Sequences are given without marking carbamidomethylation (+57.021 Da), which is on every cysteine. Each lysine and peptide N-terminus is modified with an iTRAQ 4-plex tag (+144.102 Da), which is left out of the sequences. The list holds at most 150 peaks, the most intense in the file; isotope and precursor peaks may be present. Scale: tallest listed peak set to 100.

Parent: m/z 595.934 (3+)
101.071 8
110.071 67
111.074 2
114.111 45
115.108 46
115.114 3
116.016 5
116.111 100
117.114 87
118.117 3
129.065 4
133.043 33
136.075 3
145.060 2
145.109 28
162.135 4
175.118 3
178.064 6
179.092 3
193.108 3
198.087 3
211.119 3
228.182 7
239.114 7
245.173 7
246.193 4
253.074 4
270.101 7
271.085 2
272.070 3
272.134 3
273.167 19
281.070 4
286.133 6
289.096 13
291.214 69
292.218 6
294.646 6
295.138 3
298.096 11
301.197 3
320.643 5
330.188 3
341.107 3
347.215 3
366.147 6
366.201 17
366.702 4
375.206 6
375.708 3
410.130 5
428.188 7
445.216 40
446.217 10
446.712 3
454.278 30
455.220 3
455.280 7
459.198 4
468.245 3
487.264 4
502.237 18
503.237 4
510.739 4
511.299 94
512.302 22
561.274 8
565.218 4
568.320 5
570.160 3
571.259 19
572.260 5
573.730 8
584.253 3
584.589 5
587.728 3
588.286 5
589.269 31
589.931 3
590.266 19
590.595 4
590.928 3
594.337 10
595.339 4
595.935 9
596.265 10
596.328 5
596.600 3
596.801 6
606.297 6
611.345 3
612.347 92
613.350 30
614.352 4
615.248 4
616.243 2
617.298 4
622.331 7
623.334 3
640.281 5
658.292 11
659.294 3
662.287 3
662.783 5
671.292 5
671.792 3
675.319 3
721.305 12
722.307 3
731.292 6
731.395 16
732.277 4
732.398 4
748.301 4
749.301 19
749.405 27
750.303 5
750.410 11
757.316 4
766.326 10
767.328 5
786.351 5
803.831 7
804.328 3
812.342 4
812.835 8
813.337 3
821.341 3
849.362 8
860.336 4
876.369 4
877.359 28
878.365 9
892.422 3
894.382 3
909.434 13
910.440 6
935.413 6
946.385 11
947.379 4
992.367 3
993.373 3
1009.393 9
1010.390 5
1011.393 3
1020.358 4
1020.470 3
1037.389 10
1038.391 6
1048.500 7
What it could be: {"QGDGSCQCHTGYK": "99%"}
Modifications: only the fixed ones
Chemical formula: C66[13C]6H112N22[15N]2O25S2
Share of listed intensity explained: 80%
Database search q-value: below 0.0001
From protein: Protein disulfide isomerase Creld2 (Creld2, Q9CYA0)
Residues: 159-171
Species: Mus musculus
Measured neutral mass: 1784.780 Da
Marked peaks: 116.111 (tag reporter), 511.299 (y(3)), 612.347 (y(4)), 117.114 (tag reporter), 291.214 (y(1)), 110.071 (Imm-H), 115.108 (tag reporter), 114.111 (tag reporter), 445.216 (b(3)), 133.043 (Imm-C(cam)), 589.269 (b(5)), 454.278 (y(2)), 613.350 (y(4) isotope), 145.109 (cleaved tag), 877.359 (b(7)), 749.405 (y(5)), 512.302 (y(3) isotope), 571.259 (b(5)-H2O), 749.301 (b(6)), 273.167 (b(1)), 502.237 (b(4)), 366.201 (y(5)-H2O^2), 731.395 (y(5)-H2O), 289.096 (internal CQ), 909.434 (y(6)), 721.305 (a(6)), 750.410 (y(5) isotope), 298.096 (internal CH), 1037.389 (b(8)), 594.337 (y(4)-H2O), 596.265 (parent^3 isotope), 446.217 (b(3) isotope), 595.935 (parent^3), 878.365 (b(7) isotope), 1009.393 (a(8)), 101.071 (Imm-Q), 561.274 (a(5)), 849.362 (a(7)), 245.173 (a(1)), 239.114 (internal HT), 455.280 (y(2) isotope), 428.188 (b(3)-NH3), 270.101 (internal CH-CO), 731.292 (b(6)-H2O), 292.218 (y(1) isotope), 375.206 (y(5)^2), 910.440 (y(6) isotope), 1038.391 (b(8) isotope), 671.292 (y(10)^2), 750.303 (b(6) isotope), 1010.390 (a(8) isotope), 572.260 (b(5)-H2O isotope), 662.783 (y(10)-NH3^2), 860.336 (b(7)-NH3), 732.398 (y(5)-H2O isotope), 1020.358 (b(8)-NH3), 510.739 (y(7)-NH3^2), 503.237 (b(4) isotope), 757.316 (y(12)^2), 366.702 (y(5)-H2O^2 isotope), 595.339 (y(4)-H2O isotope), 614.352 (y(4) 2nd isotope), 732.277 (b(6)-NH3), 459.198 (internal HTGY), 446.712 (y(6)-NH3^2), 118.117 (tag reporter isotope), 722.307 (a(6) isotope), 115.114 (tag reporter), 330.188 (b(2)), 589.931 (parent-H2O^3), 1020.470 (y(7)-NH3), 455.220 (y(6)^2), 671.792 (y(10)^2 isotope), 662.287 (y(10)-H2O^2), 136.075 (Imm-Y), 375.708 (y(5)^2 isotope), 211.119 (internal HT-CO), 587.728 (b(9)^2), 596.600 (parent^3 2nd isotope), 1011.393 (a(8) 2nd isotope), 111.074 (Imm-H isotope), 145.060 (internal GS)

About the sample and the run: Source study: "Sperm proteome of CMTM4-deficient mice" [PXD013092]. Source species: Mus musculus. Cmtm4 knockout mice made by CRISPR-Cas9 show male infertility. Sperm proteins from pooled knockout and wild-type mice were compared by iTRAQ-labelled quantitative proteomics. Conditions of this sample: material: sperm; itraq mix: Cmtm4 knockout and wild type. Proteolysis: trypsin. Measurements were performed with Q Exactive as the instrument.